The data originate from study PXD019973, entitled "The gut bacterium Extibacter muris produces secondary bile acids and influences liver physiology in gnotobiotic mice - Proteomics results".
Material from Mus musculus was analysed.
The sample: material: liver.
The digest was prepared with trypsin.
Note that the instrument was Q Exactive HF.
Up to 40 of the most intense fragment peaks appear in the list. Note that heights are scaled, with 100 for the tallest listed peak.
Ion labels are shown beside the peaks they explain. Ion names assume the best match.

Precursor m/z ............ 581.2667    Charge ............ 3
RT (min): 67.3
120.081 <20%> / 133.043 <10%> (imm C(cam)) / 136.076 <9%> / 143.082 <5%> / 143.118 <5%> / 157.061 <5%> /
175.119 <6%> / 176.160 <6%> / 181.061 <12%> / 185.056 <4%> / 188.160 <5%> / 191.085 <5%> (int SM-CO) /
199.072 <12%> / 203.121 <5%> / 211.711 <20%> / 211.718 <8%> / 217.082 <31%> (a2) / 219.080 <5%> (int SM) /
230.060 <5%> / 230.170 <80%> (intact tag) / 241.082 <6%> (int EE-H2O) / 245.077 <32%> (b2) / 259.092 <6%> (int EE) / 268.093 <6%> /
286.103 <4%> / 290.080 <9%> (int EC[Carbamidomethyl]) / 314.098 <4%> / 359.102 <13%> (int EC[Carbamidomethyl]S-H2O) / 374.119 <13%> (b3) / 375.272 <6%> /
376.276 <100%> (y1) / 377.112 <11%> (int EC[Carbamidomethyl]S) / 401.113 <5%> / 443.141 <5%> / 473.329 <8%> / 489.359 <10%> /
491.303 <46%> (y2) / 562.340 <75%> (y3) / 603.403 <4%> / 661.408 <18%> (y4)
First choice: DEEC[Carbamidomethyl]SELSMVADK[TMT6plex] 99%
Modified residues: carbamidomethylation on C4 and a TMT 6/10/11-plex tag on K13 | Chemical formula: C67[13C]4H117N16[15N]O29S2 | Calculated monoisotopic mass: 1740.7749 Da | Precursor error: +1.9 ppm | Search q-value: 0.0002 | Observed mass: 1740.778 Da